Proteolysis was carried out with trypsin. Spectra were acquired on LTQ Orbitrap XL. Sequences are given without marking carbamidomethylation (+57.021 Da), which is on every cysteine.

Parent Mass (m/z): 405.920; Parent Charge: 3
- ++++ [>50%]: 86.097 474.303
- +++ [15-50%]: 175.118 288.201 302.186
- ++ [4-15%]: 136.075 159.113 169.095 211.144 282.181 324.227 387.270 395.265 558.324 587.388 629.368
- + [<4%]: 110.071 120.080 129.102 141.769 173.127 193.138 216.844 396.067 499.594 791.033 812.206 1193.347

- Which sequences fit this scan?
  APLIYALSVIR (0.99)

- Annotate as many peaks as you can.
  Imm-L/I at 86.097 | y4+ at 474.303 | y1+ at 175.118 | y2+ at 288.201 | int PL at 211.144 | y3+ at 387.270 | Imm-Y at 136.075 | int PLI at 324.227 | b6+ at 629.368 | b5+ at 558.324 | b3+ at 282.181 | b4+ at 395.265 | y5+ at 587.388 | b2+ at 169.095

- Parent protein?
  TIGR04255 family protein (PP_0018, Q88RW1), residues 11 to 21.

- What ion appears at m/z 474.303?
  m/z: 474.303 | Ion: y4+ | Description: the last 4 residues (SVIR), charge 1+

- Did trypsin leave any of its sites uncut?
  No site was missed.